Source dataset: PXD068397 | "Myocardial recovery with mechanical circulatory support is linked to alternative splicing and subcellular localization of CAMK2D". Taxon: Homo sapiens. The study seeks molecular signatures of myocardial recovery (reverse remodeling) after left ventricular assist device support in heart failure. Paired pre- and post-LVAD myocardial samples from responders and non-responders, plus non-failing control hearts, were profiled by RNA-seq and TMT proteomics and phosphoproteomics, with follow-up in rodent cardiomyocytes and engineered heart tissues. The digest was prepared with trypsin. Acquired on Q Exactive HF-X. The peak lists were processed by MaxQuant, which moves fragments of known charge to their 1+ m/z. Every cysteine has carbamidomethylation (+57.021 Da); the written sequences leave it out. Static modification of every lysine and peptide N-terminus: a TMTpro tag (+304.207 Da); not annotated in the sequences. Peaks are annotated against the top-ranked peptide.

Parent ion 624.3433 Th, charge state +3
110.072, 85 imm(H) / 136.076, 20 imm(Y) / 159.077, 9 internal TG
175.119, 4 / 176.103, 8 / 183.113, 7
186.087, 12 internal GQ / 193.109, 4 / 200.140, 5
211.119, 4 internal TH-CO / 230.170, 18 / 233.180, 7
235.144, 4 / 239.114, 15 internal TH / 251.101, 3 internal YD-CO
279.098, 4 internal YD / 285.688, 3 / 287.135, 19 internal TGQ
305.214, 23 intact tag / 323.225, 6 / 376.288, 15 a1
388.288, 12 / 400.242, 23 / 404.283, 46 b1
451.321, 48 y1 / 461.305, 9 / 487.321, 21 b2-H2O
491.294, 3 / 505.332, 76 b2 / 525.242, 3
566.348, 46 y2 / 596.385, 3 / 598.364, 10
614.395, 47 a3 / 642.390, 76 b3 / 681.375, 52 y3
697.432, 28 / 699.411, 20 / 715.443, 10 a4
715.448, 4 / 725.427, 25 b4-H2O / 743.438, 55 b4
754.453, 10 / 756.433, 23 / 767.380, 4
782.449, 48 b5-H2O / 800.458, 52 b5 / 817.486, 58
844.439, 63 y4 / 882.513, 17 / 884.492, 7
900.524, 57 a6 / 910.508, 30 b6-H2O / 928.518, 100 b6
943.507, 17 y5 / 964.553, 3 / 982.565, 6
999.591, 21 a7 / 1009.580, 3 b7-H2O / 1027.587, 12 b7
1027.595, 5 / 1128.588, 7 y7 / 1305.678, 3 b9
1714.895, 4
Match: VTHTGQVYDDK
Confidence: almost certain, 99%
Mods: only the fixed ones | Chemical formula: C70[13C]14H133N17[15N]4O26 | Calculated mass: 1870.0082 Da | Matched intensity: 78% | Cleavages seen: 10 of 10 | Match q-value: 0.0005 | Protein: NADH dehydrogenase [ubiquinone] iron-sulfur protein 6, mitochondrial (NDUFS6, O75380) | Location: 39-49 | Taxon: Homo sapiens